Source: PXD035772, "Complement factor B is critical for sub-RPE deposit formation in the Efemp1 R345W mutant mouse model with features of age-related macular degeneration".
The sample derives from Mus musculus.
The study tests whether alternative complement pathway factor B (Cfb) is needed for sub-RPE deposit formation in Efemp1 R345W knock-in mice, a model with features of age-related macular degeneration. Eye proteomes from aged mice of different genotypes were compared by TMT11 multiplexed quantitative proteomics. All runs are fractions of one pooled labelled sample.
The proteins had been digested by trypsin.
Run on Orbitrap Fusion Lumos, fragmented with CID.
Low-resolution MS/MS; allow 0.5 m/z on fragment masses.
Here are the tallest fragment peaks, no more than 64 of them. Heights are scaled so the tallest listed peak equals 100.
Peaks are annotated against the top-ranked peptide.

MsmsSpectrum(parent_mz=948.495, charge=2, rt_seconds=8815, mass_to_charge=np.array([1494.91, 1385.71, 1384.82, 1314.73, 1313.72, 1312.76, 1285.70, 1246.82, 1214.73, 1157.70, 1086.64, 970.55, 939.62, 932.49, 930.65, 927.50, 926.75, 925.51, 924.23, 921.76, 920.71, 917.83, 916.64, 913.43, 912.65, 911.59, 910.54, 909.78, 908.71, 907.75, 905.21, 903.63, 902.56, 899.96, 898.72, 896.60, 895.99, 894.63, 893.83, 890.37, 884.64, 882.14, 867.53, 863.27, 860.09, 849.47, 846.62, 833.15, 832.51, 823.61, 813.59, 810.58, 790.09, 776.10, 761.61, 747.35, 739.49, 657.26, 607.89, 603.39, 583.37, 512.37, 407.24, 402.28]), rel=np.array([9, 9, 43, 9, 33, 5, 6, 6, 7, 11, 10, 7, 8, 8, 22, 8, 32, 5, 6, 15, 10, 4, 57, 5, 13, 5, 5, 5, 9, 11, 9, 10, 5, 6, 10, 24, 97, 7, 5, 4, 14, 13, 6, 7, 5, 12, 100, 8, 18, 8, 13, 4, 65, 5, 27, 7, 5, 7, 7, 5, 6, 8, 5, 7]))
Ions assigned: 512.37 is y5; 583.37 is y6; 739.49 is y8; 810.58 is y9; 970.55 is y10; 1494.91 is y16; 402.28 is b2; 603.39 is b5; 813.59 is b7; 926.75 is b8; 1086.64 is b9; 1157.70 is b10; 1214.73 is b11; 1313.72 is b12; 1384.82 is b13; 761.61 is b14 2+; 790.09 is b15 2+; 846.62 is b16 2+; 895.99 is b17 2+; 898.72 is a8; 1285.70 is a12; 939.62 is parent-H2O 2+; 1314.73 is b12 13C; 1385.71 is b13 13C
Assignment: (tmt)-GDSGGPLLC(cam)AGVAHGIVS
Probability correct: 0.99
PTMs: a TMT 6/10/11-plex tag on the N-terminus and carbamidomethylation on C9; Elemental formula: C78[13C]4H135N22[15N]O26S; Theoretical neutral mass: 1894.9774 Da; Share of listed intensity explained: 58%; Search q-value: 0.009; Precursor neutral mass: 1894.975 Da; Cleavage: one end was not made by the enzyme; Order not shown by the fragments: G1-D2, S3-G5, P6-L7